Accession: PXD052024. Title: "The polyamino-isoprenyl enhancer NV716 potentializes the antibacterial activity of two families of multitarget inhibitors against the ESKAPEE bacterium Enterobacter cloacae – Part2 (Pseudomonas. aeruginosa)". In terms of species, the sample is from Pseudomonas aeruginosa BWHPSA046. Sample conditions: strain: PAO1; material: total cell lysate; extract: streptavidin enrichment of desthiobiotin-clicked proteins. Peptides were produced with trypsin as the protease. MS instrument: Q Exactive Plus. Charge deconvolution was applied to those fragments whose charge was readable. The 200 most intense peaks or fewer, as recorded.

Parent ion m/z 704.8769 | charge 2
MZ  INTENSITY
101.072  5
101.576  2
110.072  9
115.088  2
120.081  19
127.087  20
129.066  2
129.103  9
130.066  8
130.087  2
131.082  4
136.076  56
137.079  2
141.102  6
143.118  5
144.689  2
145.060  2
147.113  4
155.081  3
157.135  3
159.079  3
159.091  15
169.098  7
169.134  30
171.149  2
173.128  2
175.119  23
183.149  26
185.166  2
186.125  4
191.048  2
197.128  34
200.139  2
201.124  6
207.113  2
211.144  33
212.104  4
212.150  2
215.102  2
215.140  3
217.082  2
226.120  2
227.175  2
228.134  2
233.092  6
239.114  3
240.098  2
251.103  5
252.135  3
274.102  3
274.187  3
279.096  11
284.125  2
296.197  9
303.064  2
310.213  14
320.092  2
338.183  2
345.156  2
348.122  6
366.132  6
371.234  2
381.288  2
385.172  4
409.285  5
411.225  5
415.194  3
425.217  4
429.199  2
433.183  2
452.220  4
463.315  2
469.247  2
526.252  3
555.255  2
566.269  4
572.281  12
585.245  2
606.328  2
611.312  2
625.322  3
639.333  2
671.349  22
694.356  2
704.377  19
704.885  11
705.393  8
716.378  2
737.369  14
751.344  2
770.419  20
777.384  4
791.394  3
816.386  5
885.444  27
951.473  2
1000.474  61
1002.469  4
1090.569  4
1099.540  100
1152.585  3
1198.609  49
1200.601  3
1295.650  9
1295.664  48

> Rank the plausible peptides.
LPVVDDVVFSYR
Estimated probability: 99%

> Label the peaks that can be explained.
1099.540: y9
1000.474: y8
136.076: immonium Y
1198.609: y10
1295.664: y11
197.128: PV internal
211.144: b2
169.134: PV-CO internal
885.444: y7
183.149: a2
175.119: y1
671.349: y5
770.419: y6
120.081: immonium F
310.213: b3
572.281: y4
296.197: PVV internal
233.092: SY-H2O internal
411.225: PVVD internal
251.103: SY internal
409.285: b4
425.217: y3
625.322: PVVDDV internal
526.252: PVVDD internal
381.288: a4
338.183: y2
639.333: b6
555.255: y4-NH3
215.102: VD internal
137.079: immonium Y isotope
212.150: b2 isotope
429.199: VVDD internal